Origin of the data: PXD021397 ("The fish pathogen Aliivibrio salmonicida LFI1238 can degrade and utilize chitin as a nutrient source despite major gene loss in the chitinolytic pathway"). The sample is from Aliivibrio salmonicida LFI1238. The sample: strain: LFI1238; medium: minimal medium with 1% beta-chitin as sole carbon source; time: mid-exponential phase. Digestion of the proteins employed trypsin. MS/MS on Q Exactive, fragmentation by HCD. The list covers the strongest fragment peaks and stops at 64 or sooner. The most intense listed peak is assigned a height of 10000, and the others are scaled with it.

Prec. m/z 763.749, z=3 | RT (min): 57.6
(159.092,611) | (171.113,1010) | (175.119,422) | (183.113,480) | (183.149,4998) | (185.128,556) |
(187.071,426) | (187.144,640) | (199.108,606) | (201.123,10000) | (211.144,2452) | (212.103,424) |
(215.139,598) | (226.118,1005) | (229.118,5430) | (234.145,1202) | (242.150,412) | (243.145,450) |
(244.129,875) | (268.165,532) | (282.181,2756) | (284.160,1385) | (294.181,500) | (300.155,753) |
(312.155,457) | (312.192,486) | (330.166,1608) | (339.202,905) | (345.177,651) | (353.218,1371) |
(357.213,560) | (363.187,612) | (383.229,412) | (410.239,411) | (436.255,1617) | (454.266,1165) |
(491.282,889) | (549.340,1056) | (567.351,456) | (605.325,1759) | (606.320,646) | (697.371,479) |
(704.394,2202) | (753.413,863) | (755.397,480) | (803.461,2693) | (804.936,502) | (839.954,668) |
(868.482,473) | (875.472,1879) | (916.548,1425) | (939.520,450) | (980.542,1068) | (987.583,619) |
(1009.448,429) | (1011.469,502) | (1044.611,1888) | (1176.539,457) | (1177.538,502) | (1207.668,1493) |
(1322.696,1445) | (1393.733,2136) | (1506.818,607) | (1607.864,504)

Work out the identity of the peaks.
y2 +SK: 234.145
y3 +E: 363.187
y4 +K: 491.282
y5 +N: 605.325
y6 +V: 704.394
y7 +V: 803.461
y8 +I: 916.548
y9 +A: 987.583
y10 +G: 1044.611
y11 +Y: 1207.668
y12 +D: 1322.696
y13 +A: 1393.733
y13^2+: 697.371
y14 +I: 1506.818
y15 +T: 1607.864
y16^2+ +A: 839.954
y17^2+ +A: 875.472
y19^2+ +PI: 980.542
b2 +DL: 229.118
b3 +T: 330.166
y3-H2O: 345.177
b3-H2O: 312.155
a2: 201.123
internal-TP-CO: 171.113
internal-PI-CO: 183.149
internal-IA: 185.128
internal-AD: 187.071
internal-LT-CO: 187.144
internal-TP: 199.108
internal-PI: 211.144
internal-LT: 215.139
internal-AAT-H2O: 226.118
internal-GAI: 242.150
internal-NK: 243.145
internal-AAT: 244.129
internal-PIA: 282.181
internal-LTP-H2O: 294.181
internal-IAD: 300.155
internal-LTP: 312.192
internal-PIAA: 353.218
internal-IAAT: 357.213
internal-TPIA: 383.229
internal-PIAAT: 454.266
internal-PIAATI: 567.351

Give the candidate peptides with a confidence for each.
DLTPIAATIADYGAIVVNKESK
P(correct): 0.99
Other contenders: none found

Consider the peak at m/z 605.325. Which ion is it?
You are looking at y5 at m/z 605.325, which corresponds to the last 5 residues (NKESK), charge 1+.

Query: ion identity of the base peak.
At m/z 201.123: a2, corresponding to the first 2 residues (DL), charge 1+, minus CO.

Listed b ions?
b2 and b3.